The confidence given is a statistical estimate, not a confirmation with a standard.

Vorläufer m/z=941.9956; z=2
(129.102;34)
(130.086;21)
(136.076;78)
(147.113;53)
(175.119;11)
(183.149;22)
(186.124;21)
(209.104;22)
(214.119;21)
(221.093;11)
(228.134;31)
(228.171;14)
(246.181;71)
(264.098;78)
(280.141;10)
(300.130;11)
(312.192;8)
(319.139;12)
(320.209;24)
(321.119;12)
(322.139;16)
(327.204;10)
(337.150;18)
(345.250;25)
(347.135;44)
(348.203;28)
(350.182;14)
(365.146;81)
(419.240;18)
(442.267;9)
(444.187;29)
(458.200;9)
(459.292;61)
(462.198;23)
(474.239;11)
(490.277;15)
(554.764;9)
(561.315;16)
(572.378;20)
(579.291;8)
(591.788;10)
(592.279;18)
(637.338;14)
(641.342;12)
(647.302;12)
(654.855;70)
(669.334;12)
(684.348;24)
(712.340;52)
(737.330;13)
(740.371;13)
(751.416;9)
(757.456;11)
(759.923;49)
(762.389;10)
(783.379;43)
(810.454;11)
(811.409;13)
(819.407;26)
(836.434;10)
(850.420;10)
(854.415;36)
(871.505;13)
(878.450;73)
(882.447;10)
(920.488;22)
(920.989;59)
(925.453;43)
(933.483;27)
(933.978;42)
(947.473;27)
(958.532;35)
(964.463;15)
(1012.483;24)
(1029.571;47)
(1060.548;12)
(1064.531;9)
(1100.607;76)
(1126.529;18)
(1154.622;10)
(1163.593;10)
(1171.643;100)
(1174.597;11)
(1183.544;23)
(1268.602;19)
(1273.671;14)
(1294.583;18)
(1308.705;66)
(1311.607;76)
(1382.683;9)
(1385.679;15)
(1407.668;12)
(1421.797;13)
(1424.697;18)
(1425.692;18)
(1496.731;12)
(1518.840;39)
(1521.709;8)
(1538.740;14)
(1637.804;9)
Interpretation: (+43.01)-GYTPLHAAASNGQINVVK [99%]
PTMs: carbamylation on the N-terminus | Organism: Homo sapiens | Stretches of unproven order: G1-Y2
What each peak is:
mz,ion
129.102,y1-18
130.086,y1-17
136.076,imm(Y)
147.113,y1
186.124,internal-NV-28
209.104,internal-HA
214.119,internal-NV
228.134,internal-IN
228.171,y2-18
246.181,y2
264.098,b2
280.141,internal-HAA
300.130,internal-NGQ
312.192,internal-TPL
327.204,internal-INV
337.150,a3
345.250,y3
347.135,b3-18
348.203,internal-PLH
365.146,b3
419.240,internal-PLHA
442.267,y4-17
444.187,b4-18
459.292,y4
462.198,b4
490.277,internal-PLHAA
554.764,b11-18^2+
561.315,internal-PLHAAA
572.378,y5
592.279,b12^2+
647.302,b13-18^2+
654.855,y13^2+
684.348,a6
712.340,b6
751.416,y15-17^2+
757.456,y7
759.923,y15^2+
783.379,b7
810.454,y16^2+
819.407,b16^2+
854.415,b8
871.505,y8
925.453,b9
933.483,precursor-17^2+
933.978,precursor-17^2+ isotope
958.532,y9
1012.483,b10
1029.571,y10
1100.607,y11
1126.529,b11
1154.622,y12-17
1171.643,y12
1183.544,b12
1294.583,b13-17
1308.705,y13
1311.607,b13
1407.668,b14-17
1421.797,y14
1424.697,b14
1425.692,b14 isotope
1518.840,y15
1521.709,b15-17
1538.740,b15
1637.804,b16

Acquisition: Sample: Homo sapiens. Sample details: clinical group: histologically normal; time: adult; material: natural killer cells; extract: basic reversed-phase peptide fractionation; method: basic reversed-phase fractionation, LTQ Orbitrap Elite; fraction: 04. Proteins were digested with trypsin. Fragmentation by HCD.